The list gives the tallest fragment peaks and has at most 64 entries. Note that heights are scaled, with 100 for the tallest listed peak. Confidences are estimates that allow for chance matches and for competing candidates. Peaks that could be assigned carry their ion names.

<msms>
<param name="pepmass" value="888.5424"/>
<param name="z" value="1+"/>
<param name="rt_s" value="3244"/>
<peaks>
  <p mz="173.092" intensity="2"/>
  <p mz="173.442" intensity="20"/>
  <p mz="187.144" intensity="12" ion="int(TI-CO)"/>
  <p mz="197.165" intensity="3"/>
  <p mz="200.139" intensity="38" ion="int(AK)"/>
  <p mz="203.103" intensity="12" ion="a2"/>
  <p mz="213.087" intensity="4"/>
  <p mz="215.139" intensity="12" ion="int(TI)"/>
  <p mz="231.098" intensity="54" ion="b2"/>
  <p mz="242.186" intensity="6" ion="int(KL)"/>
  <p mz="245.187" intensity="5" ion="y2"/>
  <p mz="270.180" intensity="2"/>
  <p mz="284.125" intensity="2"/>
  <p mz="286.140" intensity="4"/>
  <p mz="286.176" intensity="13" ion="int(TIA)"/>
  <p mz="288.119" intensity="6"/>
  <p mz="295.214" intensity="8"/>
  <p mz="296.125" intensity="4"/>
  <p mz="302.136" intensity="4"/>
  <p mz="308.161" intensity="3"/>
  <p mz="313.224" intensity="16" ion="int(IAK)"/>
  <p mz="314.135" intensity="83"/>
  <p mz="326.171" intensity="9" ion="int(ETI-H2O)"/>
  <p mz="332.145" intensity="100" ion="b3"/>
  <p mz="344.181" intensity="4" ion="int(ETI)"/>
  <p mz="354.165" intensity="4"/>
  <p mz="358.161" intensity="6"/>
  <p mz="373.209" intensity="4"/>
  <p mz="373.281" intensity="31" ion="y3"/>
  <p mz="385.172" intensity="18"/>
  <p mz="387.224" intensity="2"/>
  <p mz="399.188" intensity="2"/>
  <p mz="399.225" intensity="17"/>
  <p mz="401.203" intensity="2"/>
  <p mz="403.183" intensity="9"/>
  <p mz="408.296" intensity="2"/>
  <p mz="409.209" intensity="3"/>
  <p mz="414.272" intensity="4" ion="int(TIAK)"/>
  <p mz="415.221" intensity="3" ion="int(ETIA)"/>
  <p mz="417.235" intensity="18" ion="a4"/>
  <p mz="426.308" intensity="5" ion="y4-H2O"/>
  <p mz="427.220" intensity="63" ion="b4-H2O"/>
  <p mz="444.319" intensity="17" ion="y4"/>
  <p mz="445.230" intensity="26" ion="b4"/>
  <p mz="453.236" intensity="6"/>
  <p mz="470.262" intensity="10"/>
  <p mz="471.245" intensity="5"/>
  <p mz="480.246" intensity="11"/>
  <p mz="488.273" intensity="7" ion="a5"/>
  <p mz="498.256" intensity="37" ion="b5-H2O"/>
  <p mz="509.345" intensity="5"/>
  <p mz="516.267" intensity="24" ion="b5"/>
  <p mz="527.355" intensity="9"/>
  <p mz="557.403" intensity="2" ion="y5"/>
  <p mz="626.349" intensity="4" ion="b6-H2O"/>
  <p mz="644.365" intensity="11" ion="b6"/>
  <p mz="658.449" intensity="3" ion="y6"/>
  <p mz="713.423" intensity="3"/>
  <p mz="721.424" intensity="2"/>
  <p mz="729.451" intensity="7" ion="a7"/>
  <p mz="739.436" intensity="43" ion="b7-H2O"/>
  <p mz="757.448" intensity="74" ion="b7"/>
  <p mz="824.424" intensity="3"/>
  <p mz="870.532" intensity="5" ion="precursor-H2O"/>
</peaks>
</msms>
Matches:
  TETIAKLI, 0.99
Molecular formula: C40H73N9O13
Precursor error: +2.6 ppm
Protein's organism: Homo sapiens
Neutral mass: 887.535 Da

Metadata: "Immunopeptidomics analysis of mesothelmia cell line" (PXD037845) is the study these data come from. Source organism: Homo sapiens. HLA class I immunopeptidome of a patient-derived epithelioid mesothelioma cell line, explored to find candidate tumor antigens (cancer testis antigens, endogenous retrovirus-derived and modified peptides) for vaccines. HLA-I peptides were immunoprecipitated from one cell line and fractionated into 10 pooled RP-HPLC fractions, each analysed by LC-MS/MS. Enzyme field: none; sample not digested. The measurements were made on Orbitrap Fusion.